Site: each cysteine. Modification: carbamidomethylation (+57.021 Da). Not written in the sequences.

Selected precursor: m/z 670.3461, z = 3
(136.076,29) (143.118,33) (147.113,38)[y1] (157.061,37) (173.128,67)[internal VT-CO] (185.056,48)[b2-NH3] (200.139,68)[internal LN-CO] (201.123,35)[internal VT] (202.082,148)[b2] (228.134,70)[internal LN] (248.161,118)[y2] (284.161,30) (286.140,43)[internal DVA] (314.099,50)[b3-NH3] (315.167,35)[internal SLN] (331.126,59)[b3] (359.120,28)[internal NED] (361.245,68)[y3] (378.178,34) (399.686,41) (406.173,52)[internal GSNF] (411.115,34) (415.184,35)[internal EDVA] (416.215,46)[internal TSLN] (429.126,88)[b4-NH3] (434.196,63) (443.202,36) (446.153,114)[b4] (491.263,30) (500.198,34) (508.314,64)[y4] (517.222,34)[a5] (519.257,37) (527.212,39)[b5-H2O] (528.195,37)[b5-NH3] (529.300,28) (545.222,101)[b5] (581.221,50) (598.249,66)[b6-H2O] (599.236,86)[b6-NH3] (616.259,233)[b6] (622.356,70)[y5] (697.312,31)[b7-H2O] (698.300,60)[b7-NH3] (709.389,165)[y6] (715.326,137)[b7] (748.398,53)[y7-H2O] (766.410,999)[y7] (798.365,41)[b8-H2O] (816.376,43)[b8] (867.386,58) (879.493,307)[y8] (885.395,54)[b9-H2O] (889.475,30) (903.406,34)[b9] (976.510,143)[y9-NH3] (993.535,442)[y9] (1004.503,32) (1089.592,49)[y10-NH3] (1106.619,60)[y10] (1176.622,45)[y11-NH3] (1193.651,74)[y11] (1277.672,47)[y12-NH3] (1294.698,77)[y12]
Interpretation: SNEDVAVTSLNLGSNFLTK
Est. probability: 99%
Not ruled out: none found
Modifications: none
Molecular formula: C86H141N23O32
Monoisotopic mass: 2008.0113 Da
Precursor mass error: +2.6 ppm
Explained intensity: 88%
Cleavages seen: 17 of 18
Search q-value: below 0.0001
Organism: Pisum sativum

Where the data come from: The biological material was derived from Lathyrus oleraceus. Pea chloroplasts were lysed, and membranes were separated on discontinuous then continuous sucrose gradients. Fractions were TCA-precipitated, gel-loaded and digested in-gel with trypsin. Peptides were run by nano-LC-MS/MS on a CSH C18 column with an Orbitrap Eclipse and searched with Mascot. The peptides result from digestion with trypsin. Run on Orbitrap Eclipse.